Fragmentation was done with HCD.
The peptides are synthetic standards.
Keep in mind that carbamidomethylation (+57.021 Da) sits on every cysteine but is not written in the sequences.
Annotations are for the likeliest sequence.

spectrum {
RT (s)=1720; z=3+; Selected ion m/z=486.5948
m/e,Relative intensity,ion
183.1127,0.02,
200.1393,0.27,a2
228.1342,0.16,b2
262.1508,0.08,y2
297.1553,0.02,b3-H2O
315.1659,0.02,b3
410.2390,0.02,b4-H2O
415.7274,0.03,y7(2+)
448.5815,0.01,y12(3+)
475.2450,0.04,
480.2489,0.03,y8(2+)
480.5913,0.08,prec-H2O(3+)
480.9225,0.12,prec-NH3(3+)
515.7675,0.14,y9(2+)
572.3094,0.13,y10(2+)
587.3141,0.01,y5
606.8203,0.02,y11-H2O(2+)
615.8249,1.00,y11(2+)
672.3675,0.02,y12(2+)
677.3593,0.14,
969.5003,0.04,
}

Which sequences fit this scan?
NLSIAESRPLDSR (99%)